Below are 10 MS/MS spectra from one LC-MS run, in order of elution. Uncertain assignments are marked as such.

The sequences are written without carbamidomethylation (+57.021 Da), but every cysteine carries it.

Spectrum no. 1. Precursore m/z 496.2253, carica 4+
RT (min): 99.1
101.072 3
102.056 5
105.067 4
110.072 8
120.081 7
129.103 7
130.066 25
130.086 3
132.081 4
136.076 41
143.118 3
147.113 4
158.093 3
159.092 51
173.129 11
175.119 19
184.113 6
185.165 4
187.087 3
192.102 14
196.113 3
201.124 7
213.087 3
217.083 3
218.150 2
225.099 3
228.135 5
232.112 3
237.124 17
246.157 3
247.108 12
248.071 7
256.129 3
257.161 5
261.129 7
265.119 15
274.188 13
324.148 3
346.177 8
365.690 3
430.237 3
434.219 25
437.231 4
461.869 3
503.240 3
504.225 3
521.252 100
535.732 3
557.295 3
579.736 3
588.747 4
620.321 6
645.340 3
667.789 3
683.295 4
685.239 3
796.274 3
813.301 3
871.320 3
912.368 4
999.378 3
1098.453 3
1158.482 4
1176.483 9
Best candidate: YTVQDESHSEWVSCVR, fairly high
From protein: Small ribosomal subunit protein RACK1 (RACK1, P63244); Protein positions: 140-155
Interpreted peaks: 101.072 (imm(Q)) | 102.056 (imm(E)) | 110.072 (imm(H)) | 136.076 (imm(Y)) | 158.093 (y1-NH3) | 159.092 (imm(W)) | 173.129 (internal TV-CO) | 175.119 (y1) | 201.124 (internal TV) | 217.083 (internal ES) | 225.099 (internal SH) | 228.135 (internal VQ) | 237.124 (a2) | 247.108 (b2-H2O) | 248.071 (internal SC) | 257.161 (y2-NH3) | 261.129 (y4++) | 265.119 (b2) | 274.188 (y2) | 346.177 (b3-H2O) | 434.219 (y3) | 503.240 (y4-H2O) | 504.225 (y4-NH3) | 521.252 (y4) | 579.736 (b10-H2O++) | 588.747 (b10++) | 620.321 (y5) | 1158.482 (b10-H2O) | 1176.483 (b10)

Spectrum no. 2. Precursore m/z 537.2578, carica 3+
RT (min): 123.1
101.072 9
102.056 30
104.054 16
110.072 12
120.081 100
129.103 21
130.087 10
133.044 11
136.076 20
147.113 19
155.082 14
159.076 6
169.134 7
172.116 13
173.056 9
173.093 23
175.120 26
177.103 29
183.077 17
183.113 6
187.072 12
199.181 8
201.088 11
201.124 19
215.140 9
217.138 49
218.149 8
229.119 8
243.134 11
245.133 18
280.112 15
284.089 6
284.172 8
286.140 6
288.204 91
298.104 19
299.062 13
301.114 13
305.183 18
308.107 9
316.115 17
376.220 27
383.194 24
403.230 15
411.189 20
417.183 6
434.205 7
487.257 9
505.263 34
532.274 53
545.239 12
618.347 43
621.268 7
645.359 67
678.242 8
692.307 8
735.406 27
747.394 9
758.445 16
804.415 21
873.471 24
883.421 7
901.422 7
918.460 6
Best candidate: MLGDQFNGELEASAK, high
From protein: Bcl-2-like protein 15 (BCL2L15, Q5TBC7); Protein positions: 59-73
Interpreted peaks: 101.072 (imm(Q)) | 102.056 (imm(E)) | 104.054 (imm(M)) | 120.081 (imm(F)) | 129.103 (y1-H2O) | 130.087 (y1-NH3) | 147.113 (y1) | 201.124 (y2-NH3) | 217.138 (a2) | 218.149 (y2) | 245.133 (b2) | 286.140 (internal LGD) | 301.114 (internal GDQ) | 305.183 (y3) | 376.220 (y4) | 417.183 (b4) | 487.257 (y5-H2O) | 505.263 (y5) | 545.239 (b5) | 618.347 (y6) | 692.307 (b6) | 747.394 (y7) | 804.415 (y8) | 901.422 (y9-NH3) | 918.460 (y9)

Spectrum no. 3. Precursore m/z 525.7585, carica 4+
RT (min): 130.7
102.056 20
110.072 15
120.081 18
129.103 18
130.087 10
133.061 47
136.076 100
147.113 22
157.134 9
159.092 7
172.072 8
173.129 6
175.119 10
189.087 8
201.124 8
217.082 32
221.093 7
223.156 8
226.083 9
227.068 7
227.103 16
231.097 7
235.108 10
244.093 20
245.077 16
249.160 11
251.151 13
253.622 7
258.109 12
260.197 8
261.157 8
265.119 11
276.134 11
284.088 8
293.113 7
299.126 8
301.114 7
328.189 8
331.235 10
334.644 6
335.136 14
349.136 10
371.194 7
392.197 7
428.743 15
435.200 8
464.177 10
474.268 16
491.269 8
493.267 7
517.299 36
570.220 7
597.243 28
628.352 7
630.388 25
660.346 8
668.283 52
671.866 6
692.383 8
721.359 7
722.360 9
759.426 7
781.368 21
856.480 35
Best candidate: HIDCAAIYGNEPEIGEALK, high
From protein: Aldo-keto reductase family 1 member A1 (AKR1A1, P14550); Protein positions: 43-61
Interpreted peaks: 102.056 (imm(E)) | 110.072 (imm(H)) | 129.103 (y1-H2O) | 130.087 (y1-NH3) | 136.076 (imm(Y)) | 147.113 (y1) | 172.072 (internal GN) | 221.093 (internal YG) | 223.156 (a2) | 226.083 (internal NE-H2O) | 227.103 (internal EP) | 244.093 (internal NE) | 251.151 (b2) | 258.109 (internal GEA) | 260.197 (y2) | 299.126 (b5++) | 301.114 (internal GNE) | 331.235 (y3) | 334.644 (b6++) | 335.136 (internal YGN) | 371.194 (internal IGEA) | 428.743 (y8++) | 464.177 (internal YGNE) | 493.267 (y9++) | 517.299 (y5) | 597.243 (b5) | 630.388 (y6) | 668.283 (b6) | 759.426 (y7) | 781.368 (b7) | 856.480 (y8)
Probable co-eluting peptide: YEGGYPALTEVMNK (3+, m/z 524.59): 261.157 (y2) | 293.113 (b2) | 392.197 (y3) | 491.269 (y4) | 570.220 (b5) | 721.359 (y6)

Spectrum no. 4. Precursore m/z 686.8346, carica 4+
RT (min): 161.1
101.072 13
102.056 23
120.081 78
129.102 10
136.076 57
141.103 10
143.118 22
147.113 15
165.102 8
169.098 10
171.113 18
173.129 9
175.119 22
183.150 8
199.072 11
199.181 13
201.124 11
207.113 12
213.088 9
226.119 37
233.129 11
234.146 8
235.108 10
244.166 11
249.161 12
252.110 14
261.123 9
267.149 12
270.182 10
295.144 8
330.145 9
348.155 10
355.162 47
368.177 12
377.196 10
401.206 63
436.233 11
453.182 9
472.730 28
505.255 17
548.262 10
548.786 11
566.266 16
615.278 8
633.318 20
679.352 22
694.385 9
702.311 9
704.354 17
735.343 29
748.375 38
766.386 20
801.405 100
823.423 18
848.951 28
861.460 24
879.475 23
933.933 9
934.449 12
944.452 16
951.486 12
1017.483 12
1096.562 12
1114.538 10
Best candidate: NHNSLLSLPQEPYSFSEPAQQAMR, high
From protein: Lysosomal alpha-glucosidase (GAA, P10253); Protein positions: 673-696
Interpreted peaks: 101.072 (imm(Q)) | 102.056 (imm(E)) | 120.081 (imm(F)) | 136.076 (imm(Y)) | 141.103 (internal PA-CO) | 169.098 (internal PA) | 173.129 (internal SL-CO) | 175.119 (y1) | 201.124 (internal SL) | 207.113 (internal SF-CO) | 226.119 (internal PQ) | 233.129 (internal PY-CO) | 235.108 (internal SF) | 252.110 (b2) | 261.123 (internal PY) | 330.145 (internal PYS-H2O) | 348.155 (internal PYS) | 355.162 (internal PQE) | 377.196 (y3) | 401.206 (y7++) | 453.182 (b4) | 505.255 (y4) | 548.262 (b5-H2O) | 566.266 (b5) | 615.278 (internal PQEPY) | 633.318 (y5) | 679.352 (b6) | 702.311 (internal PQEPYS) | 704.354 (y6) | 748.375 (b7-H2O) | 766.386 (b7) | 801.405 (y7) | 861.460 (b8-H2O) | 879.475 (b8) | 1017.483 (y9)

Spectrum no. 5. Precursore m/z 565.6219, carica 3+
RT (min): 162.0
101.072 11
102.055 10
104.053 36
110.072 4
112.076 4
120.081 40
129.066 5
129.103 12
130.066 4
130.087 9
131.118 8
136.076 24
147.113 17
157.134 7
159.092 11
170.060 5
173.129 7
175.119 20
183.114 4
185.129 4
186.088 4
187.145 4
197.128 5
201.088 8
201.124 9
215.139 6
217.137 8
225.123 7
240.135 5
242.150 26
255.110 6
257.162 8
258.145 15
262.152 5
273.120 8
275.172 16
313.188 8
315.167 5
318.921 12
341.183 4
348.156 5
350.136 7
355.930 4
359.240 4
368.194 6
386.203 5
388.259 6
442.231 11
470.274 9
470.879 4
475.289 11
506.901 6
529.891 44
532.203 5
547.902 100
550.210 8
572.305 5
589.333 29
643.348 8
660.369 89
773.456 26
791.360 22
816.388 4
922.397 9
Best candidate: LQAEFSDMIANSLQK, high
From protein: Guanylyl cyclase C (GUCY2C, P25092); Protein positions: 1022-1036
Interpreted peaks: 101.072 (imm(Q)) | 102.055 (imm(E)) | 104.053 (imm(M)) | 120.081 (imm(F)) | 129.103 (y1-H2O) | 130.087 (y1-NH3) | 147.113 (y1) | 157.134 (internal IA-CO) | 173.129 (internal SL-CO) | 183.114 (internal SL-H2O) | 185.129 (internal IA) | 186.088 (internal AN) | 201.088 (internal AE) | 201.124 (internal SL) | 225.123 (b2-NH3) | 242.150 (b2) | 255.110 (internal ANS-H2O) | 257.162 (y2-H2O) | 258.145 (y2-NH3) | 273.120 (internal ANS) | 275.172 (y2) | 313.188 (b3) | 315.167 (internal NSL) | 348.156 (internal AEF) | 350.136 (internal FSD) | 386.203 (internal IANS) | 388.259 (y3) | 442.231 (b4) | 475.289 (y4) | 572.305 (y5-NH3) | 589.333 (y5) | 643.348 (y6-NH3) | 660.369 (y6) | 773.456 (y7) | 791.360 (b7) | 922.397 (b8)

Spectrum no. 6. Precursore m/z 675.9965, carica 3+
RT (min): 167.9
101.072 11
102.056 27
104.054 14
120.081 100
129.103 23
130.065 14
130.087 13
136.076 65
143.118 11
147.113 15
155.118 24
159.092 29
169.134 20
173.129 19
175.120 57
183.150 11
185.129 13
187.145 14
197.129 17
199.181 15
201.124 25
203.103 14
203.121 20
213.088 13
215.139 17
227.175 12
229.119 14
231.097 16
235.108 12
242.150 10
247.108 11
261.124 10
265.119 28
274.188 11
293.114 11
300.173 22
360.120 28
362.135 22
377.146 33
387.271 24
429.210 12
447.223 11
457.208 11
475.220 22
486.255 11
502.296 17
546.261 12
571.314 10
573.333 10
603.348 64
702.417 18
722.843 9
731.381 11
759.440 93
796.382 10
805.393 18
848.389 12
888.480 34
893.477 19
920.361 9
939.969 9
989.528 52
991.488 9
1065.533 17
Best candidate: EYSIAGDDSVTEGVTDLVR, high
From protein: Small G protein signaling modulator 3 (SGSM3, Q96HU1); Protein positions: 543-561
Interpreted peaks: 102.056 (a1) | 136.076 (imm(Y)) | 173.129 (internal SI-CO) | 175.120 (y1) | 185.129 (internal IA) | 201.124 (internal SI) | 203.103 (internal TE-CO) | 213.088 (internal TE-H2O) | 229.119 (internal DL) | 231.097 (internal TE) | 242.150 (internal IAG) | 265.119 (a2) | 274.188 (y2) | 293.114 (b2) | 362.135 (b3-H2O) | 387.271 (y3) | 475.220 (b4-H2O) | 502.296 (y4) | 546.261 (b5-H2O) | 603.348 (y5) | 702.417 (y6) | 759.440 (y7) | 888.480 (y8) | 920.361 (b9-H2O) | 939.969 (y18-H2O++) | 989.528 (y9)

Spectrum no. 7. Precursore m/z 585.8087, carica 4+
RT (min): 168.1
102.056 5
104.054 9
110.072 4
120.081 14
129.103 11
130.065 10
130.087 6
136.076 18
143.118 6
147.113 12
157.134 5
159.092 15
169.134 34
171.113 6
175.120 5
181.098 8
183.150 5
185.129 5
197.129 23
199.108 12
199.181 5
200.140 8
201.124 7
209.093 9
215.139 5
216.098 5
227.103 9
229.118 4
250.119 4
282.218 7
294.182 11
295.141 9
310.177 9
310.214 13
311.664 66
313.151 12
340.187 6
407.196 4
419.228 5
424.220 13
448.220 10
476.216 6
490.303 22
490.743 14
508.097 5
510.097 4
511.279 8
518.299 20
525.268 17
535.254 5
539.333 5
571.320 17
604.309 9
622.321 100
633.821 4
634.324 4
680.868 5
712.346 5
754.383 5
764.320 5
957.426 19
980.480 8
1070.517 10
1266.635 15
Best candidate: EPIPVLPTVHYNMGGIPTNYK, fairly high
From protein: Succinate dehydrogenase [ubiquinone] flavoprotein subunit, mitochondrial (SDHA, P31040); Protein positions: 398-418
Interpreted peaks: 102.056 (a1) | 104.054 (imm(M)) | 110.072 (imm(H)) | 129.103 (y1-H2O) | 130.087 (y1-NH3) | 136.076 (imm(Y)) | 143.118 (internal GI-CO) | 147.113 (y1) | 169.134 (internal PV-CO) | 171.113 (internal GI) | 197.129 (internal PV) | 199.108 (a2) | 201.124 (internal TV) | 209.093 (b2-H2O) | 216.098 (internal TN) | 227.103 (b2) | 295.141 (internal PTN-H2O) | 310.177 (y2) | 310.214 (internal IPV) | 311.664 (y5++) | 313.151 (internal PTN) | 340.187 (b3) | 407.196 (y3-NH3) | 419.228 (b4-H2O) | 424.220 (y3) | 476.216 (internal PTNY) | 490.743 (y9++) | 518.299 (b5-H2O) | 525.268 (y4) | 604.309 (y5-H2O) | 622.321 (y5) | 680.868 (b12++) | 712.346 (internal PTVHYN) | 980.480 (y9)

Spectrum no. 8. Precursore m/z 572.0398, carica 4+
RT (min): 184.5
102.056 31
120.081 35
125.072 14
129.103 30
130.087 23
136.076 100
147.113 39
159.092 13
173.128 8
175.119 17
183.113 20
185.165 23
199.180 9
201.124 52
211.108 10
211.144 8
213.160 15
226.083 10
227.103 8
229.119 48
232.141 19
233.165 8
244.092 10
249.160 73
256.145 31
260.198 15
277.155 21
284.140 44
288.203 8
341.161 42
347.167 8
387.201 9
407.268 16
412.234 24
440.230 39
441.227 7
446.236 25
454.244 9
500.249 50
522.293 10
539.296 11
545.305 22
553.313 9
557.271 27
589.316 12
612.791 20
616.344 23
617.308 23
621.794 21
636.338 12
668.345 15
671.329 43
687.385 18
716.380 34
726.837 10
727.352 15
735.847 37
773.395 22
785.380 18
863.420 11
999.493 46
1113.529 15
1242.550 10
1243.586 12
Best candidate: LYPWGVVEVENPEHNDFLK, high
From protein: Septin-2 (SEPTIN2, Q15019); Protein positions: 257-275
Interpreted peaks: 102.056 (imm(E)) | 120.081 (imm(F)) | 129.103 (y1-H2O) | 130.087 (y1-NH3) | 136.076 (imm(Y)) | 147.113 (y1) | 159.092 (imm(W)) | 201.124 (internal VE-CO) | 211.108 (internal VE-H2O) | 226.083 (internal EN-H2O) | 227.103 (internal PE) | 229.119 (internal VE) | 244.092 (internal EN) | 249.160 (a2) | 256.145 (internal PW-CO) | 260.198 (y2) | 277.155 (b2) | 284.140 (internal PW) | 341.161 (internal PWG) | 387.201 (y6++) | 407.268 (y3) | 440.230 (internal PWGV) | 500.249 (y8++) | 522.293 (y4) | 539.296 (internal PWGVV) | 557.271 (y9++) | 589.316 (a5) | 612.791 (y10-H2O++) | 617.308 (b5) | 621.794 (y10++) | 636.338 (y5) | 668.345 (internal PWGVVE) | 671.329 (y11++) | 716.380 (b6) | 726.837 (y12-H2O++) | 735.847 (y12++) | 773.395 (y6) | 785.380 (y13++) | 863.420 (y15++) | 999.493 (y8) | 1113.529 (y9)

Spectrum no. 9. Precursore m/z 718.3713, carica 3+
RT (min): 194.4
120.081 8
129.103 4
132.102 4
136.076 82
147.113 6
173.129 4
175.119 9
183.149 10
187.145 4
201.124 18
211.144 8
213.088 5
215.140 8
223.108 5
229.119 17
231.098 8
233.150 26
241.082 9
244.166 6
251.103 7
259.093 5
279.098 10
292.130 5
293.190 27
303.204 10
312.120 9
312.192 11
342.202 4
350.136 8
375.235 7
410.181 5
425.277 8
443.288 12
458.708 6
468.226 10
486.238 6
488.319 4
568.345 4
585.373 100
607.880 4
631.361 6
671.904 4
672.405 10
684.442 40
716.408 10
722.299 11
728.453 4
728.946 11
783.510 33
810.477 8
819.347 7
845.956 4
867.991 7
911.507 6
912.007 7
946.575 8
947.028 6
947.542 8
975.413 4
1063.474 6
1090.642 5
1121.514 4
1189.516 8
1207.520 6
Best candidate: LSYQN[Deamidated]DPPFGSYVVPITVR, medium; LSYQ[Deamidated]NDPPFGSYVVPITVR, very low
These differ only in where the modification sits.
From protein: Desmocollin-2 (DSC2, Q02487); Protein positions: 635-653
Interpreted peaks (top candidate): 120.081 (imm(F)) | 136.076 (imm(Y)) | 173.129 (a2) | 175.119 (y1) | 183.149 (internal PI-CO) | 187.145 (internal IT-CO) | 201.124 (b2) | 211.144 (internal PI) | 213.088 (internal DP) | 215.140 (internal IT) | 223.108 (internal SY-CO) | 251.103 (internal SY) | 292.130 (internal YQ) | 293.190 (y5++) | 312.192 (internal PIT) | 375.235 (y3) | 486.238 (internal PPFGS) | 488.319 (y4) | 568.345 (y5-NH3) | 585.373 (y5) | 684.442 (y6) | 716.408 (y13++) | 722.299 (b6) | 783.510 (y7) | 819.347 (b7) | 946.575 (y8) | 1063.474 (b9) | 1189.516 (b11-H2O) | 1207.520 (b11)

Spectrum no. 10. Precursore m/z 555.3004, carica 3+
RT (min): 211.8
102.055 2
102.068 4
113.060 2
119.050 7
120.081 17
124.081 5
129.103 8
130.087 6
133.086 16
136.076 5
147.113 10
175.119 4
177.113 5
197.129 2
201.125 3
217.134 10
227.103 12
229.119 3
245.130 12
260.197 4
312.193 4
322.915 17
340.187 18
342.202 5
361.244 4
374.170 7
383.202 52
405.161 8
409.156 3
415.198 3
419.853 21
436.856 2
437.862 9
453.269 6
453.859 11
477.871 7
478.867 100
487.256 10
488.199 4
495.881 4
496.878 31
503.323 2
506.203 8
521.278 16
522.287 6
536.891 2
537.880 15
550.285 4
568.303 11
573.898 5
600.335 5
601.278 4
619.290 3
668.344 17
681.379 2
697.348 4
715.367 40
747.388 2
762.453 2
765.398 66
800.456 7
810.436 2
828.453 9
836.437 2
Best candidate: FPEILDLAPFCTLK, high
From protein: Ubiquitin carboxyl-terminal hydrolase 16 (USP16, Q9Y5T5); Protein positions: 716-729
Interpreted peaks: 102.055 (imm(E)) | 120.081 (imm(F)) | 129.103 (y1-H2O) | 130.087 (y1-NH3) | 147.113 (y1) | 201.125 (internal LD-CO) | 217.134 (a2) | 227.103 (internal PE) | 229.119 (internal LD) | 245.130 (b2) | 260.197 (y2) | 340.187 (internal PEI) | 342.202 (internal ILD) | 361.244 (y3) | 374.170 (b3) | 383.202 (y6++) | 405.161 (internal PFC) | 409.156 (internal FCT) | 453.269 (internal PEIL) | 487.256 (b4) | 521.278 (y4) | 600.335 (b5) | 619.290 (internal PFCTL) | 668.344 (y5) | 681.379 (internal PEILDL) | 715.367 (b6) | 747.388 (y6-H2O) | 765.398 (y6) | 800.456 (a7) | 810.436 (b7-H2O) | 828.453 (b7) | 836.437 (y7)

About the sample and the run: Sample organism: Homo sapiens. Conditions of this sample: material: colorectal tissue, microdissected cells (FFPE); clinical group: adenoma. The proteins underwent trypsin digestion. Fragmentation method: HCD.